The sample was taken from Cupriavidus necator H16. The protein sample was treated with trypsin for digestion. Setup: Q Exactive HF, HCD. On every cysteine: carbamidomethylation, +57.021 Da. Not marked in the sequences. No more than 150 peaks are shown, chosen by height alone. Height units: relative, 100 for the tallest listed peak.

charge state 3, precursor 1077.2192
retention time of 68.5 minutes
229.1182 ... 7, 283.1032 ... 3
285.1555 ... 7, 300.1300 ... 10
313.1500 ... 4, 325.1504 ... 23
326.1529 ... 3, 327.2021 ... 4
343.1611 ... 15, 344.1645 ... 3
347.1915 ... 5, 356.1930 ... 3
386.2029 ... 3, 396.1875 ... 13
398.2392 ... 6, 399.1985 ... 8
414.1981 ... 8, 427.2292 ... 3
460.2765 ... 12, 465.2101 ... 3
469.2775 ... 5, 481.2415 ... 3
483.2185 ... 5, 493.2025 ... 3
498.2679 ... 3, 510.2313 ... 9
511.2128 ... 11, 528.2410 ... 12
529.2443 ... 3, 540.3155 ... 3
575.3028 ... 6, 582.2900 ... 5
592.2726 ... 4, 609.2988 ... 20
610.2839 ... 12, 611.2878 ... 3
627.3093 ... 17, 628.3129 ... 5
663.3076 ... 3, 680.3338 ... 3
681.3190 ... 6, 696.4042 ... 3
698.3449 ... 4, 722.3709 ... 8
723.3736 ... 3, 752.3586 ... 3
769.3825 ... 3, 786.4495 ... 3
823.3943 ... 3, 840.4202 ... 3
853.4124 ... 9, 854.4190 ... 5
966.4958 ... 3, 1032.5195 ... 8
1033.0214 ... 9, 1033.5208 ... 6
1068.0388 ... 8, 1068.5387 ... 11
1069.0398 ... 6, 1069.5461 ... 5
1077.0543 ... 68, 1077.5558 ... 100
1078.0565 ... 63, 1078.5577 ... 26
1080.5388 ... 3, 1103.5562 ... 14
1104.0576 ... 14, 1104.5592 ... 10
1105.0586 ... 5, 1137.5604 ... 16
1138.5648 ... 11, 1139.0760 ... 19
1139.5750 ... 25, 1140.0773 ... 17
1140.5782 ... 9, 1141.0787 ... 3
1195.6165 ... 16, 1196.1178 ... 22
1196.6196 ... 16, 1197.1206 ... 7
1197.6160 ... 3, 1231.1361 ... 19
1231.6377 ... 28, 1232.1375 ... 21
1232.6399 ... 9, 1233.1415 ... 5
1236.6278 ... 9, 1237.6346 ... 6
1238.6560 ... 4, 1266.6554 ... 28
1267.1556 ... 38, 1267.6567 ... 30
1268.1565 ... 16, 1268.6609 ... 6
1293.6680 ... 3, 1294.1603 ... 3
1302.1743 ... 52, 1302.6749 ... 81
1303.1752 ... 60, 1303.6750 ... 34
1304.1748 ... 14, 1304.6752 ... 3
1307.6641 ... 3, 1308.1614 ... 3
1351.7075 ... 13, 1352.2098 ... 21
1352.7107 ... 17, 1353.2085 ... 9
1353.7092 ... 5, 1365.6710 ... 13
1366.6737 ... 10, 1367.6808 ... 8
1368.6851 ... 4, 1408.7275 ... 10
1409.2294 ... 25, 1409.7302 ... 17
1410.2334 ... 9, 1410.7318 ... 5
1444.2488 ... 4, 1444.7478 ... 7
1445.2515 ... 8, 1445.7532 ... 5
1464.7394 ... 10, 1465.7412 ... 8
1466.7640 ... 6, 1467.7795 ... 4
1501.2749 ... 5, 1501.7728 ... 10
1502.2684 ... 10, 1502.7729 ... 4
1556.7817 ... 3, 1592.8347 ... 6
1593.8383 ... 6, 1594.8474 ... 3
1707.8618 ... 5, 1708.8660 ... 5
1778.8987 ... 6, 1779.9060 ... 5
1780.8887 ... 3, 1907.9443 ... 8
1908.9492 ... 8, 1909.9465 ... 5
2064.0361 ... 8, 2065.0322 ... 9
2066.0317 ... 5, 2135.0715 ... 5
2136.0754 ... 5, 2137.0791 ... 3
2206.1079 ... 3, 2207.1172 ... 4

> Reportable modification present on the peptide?
Negative.

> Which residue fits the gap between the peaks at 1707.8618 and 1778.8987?
The distance between the peaks is 71.0369, which fits the residue mass of alanine (A), 71.0371.

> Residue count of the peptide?
Length: 32 residues.

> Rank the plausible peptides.
EVNANVAAALAAAGVEADKVEVGNIMFDLEAK (prob. 0.99)

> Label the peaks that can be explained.
ion	m/z
b2	229.12
int(VNA)	285.16
int(NAN)	300.13
b3-18	325.15
b3-18+i	326.15
int(AAAL)	327.20
b3	343.16
b3+i	344.16
y3	347.19
int(ANVA)	356.19
a4	386.20
b4-18	396.19
int(VNAN)	399.20
b4	414.20
y4	460.28
b5-18	510.23
b5-17	511.21
b5	528.24
b5+i	529.24
y5	575.30
b6-18	609.30
b6-17	610.28
b6-17+i	611.29
b6	627.31
b6+i	628.31
b7-18	680.33
b7-17	681.32
b7	698.34
y6	722.37
y6+i	723.37
b8-17	752.36
b8	769.38
b9-17	823.39
b9	840.42
y7	853.41
y7+i	854.42
y8	966.50
y19^2	1032.52
y19^2+i	1033.02
y19^2+2i	1033.52
y20^2	1068.04
y20^2+i	1068.54
y20^2+2i	1069.04
y20^2+3i	1069.55
y9	1080.54
y21^2	1103.56
y21^2+i	1104.06
y21^2+2i	1104.56
y21^2+3i	1105.06
y10	1137.56
y10+i	1138.56
y22^2	1139.08
y22^2+i	1139.58
y22^2+2i	1140.08
y22^2+3i	1140.58
y23^2	1195.62
y23^2+i	1196.12
y23^2+2i	1196.62
y23^2+3i	1197.12
y24^2	1231.14
y24^2+i	1231.64
y24^2+2i	1232.14
y24^2+3i	1232.64
y11	1236.63
y11+i	1237.63
y25^2	1266.66
y25^2+i	1267.16
y25^2+2i	1267.66
y25^2+3i	1268.16
y26-17^2	1293.67
y26-17^2+i	1294.16
y26^2	1302.17
y26^2+i	1302.67
y26^2+2i	1303.18
y26^2+3i	1303.68
y27^2	1351.71
y27^2+i	1352.21
y27^2+2i	1352.71
y27^2+3i	1353.21
y12	1365.67
y12+i	1366.67
y12+2i	1367.68
y12+3i	1368.69
y28^2	1408.73
y28^2+i	1409.23
y28^2+2i	1409.73
y28^2+3i	1410.23
y29^2	1444.25
y29^2+i	1444.75
y29^2+2i	1445.25
y29^2+3i	1445.75
y13	1464.74
y13+i	1465.74
y30^2	1501.27
y30^2+i	1501.77
y30^2+2i	1502.27
y30^2+3i	1502.77
y14	1592.83
y14+i	1593.84
y14+2i	1594.85
y15	1707.86
y15+i	1708.87
y16	1778.90
y16+i	1779.91
y17	1907.94
y17+i	1908.95
y17+2i	1909.95
y19	2064.04
y19+i	2065.03
y19+2i	2066.03
y20	2135.07
y20+i	2136.08
y20+2i	2137.08
y21	2206.11
y21+i	2207.12

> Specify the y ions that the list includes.
y3, y4, y5, y6, y7, y8, y9, y10, y11, y12, y13, y14, y15, y16, y17, y19, y20, y21, y22, y23, y24, y25, y26, y27, y28, y29 and y30.

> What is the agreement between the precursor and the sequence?
Theoretical m/z = 1077.2185, thus error = +0.7 ppm.

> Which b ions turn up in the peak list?
b2, b3, b4, b5, b6, b7, b8 and b9.